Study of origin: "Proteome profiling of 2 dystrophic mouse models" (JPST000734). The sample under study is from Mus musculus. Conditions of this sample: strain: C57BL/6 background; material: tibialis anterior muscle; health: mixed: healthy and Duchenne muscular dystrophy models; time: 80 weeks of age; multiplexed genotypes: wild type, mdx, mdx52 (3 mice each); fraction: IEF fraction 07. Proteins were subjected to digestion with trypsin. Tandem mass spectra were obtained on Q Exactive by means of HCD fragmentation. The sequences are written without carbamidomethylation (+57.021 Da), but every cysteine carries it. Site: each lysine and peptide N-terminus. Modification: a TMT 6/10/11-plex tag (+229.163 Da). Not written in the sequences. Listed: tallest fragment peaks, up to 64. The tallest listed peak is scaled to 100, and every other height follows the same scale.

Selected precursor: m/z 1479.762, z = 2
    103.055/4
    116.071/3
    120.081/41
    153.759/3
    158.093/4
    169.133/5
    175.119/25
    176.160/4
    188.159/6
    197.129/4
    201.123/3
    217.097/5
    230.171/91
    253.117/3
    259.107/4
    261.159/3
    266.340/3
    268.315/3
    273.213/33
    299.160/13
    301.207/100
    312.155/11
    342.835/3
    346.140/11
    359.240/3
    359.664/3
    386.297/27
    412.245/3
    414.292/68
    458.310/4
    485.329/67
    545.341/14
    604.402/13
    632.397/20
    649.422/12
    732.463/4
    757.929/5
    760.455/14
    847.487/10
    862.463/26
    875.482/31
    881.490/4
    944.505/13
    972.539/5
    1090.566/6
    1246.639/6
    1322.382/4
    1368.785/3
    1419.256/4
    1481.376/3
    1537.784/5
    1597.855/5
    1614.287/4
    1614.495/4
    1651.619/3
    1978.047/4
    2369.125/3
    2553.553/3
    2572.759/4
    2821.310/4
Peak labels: y1 +R at 175.119; y3 +AL at 359.240; y4 +V at 458.310; y5 +S at 545.341; y8 +TSE at 862.463; y10 +LD at 1090.566; b1 +A at 301.207; b2 +I at 414.292; b3 +A at 485.329; b4 +F at 632.397; b5 +Q at 760.455; b6 +D at 875.482; y1-NH3 at 158.093; a1 at 273.213; a2 at 386.297; a4 at 604.402; a5 at 732.463; a6 at 847.487; int(LF) at 261.159; F immonium at 120.081; cleaved tag at 230.171
Best hit: AIAFQDCP(+15.99)VDLFFVLDTSESVALR, probability 0.65 or something else, probability 0.35